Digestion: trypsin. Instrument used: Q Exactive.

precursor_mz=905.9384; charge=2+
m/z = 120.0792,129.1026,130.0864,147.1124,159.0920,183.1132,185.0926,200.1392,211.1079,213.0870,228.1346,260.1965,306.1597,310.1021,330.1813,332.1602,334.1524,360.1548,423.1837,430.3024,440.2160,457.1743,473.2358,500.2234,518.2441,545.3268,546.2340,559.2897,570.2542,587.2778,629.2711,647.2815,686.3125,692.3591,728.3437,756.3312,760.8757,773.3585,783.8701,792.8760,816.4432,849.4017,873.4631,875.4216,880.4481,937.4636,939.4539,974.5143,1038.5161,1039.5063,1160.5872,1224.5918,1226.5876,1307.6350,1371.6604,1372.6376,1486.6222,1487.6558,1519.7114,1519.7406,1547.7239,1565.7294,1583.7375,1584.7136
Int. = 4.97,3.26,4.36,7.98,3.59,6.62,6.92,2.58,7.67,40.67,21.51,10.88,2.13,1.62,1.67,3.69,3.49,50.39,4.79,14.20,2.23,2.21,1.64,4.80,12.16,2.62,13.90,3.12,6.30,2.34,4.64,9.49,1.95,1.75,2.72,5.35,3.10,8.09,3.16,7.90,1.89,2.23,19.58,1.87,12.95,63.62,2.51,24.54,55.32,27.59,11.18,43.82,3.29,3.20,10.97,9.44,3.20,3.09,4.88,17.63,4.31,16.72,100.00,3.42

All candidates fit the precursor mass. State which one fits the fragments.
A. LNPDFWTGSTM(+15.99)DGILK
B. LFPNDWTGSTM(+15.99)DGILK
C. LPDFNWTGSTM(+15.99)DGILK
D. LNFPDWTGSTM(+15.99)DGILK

Candidate A. The counts of b and y ions that match are 16 for A, 12 for B, 13 for C and 14 for D.

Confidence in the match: 0.99
Annotation: 1583.74 is y14, 937.46 is y9, 1038.52 is y10, 360.15 is internal-PDF, 1224.59 is y11, 213.09 is internal-PD, 974.51 is y10-64, 228.13 is b2, 873.46 is y9-64, 1519.74 is y14-64, 1565.73 is y14-18, 430.30 is y4, 546.23 is internal-PDFW, 880.45 is y8, 1160.59 is y11-64, 1371.66 is y12, 260.20 is y2, 647.28 is internal-PDFWT, 773.36 is b6, 147.11 is y1, 211.11 is b2-17, 185.09 is internal-PD-28, 570.25 is b5-17, 756.33 is b6-17, 120.08 is imm F, 423.18 is b4-17, 130.09 is y1-17, 159.09 is imm W, 334.15 is internal-FW, 129.10 is y1-18, 783.87 is y14-17^2+, 559.29 is a5, 545.33 is y5, 200.14 is a2, 587.28 is b5, 440.22 is b4, 849.40 is y15^2+, 306.16 is internal-FW-28, 816.44 is y8-64, 692.36 is y6